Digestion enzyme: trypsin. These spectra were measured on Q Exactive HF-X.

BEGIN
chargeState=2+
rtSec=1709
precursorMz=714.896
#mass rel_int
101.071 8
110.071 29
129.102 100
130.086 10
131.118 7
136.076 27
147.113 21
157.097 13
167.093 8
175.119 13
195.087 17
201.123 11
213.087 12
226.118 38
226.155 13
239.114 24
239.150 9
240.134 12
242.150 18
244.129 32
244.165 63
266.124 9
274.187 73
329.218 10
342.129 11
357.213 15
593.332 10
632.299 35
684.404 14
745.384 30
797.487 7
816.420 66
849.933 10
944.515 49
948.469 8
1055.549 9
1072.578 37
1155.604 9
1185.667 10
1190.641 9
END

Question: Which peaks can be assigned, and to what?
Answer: 274.187 is y2; 816.420 is y8; 944.515 is y9; 226.118 is b3-H2O; 1072.578 is y10; 632.299 is y6; 244.129 is b3; 745.384 is y7; 242.150 is int IQ; 357.213 is b4; 684.404 is b7; 175.119 is y1; 329.218 is a4; 1185.667 is y11; 593.332 is y11 2+; 1055.549 is y10-NH3; 1155.604 is b12; 101.071 is immonium Q; 797.487 is b8

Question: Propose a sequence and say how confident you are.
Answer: GSVIQKALGGEDVR
Conf.: 0.99
Close rivals: -

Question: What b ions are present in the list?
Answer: b3, b4, b7, b8 and b12.

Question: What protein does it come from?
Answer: Alpha-2-HS-glycoprotein (AHSG, P12763, Bos taurus), residues 232 to 245.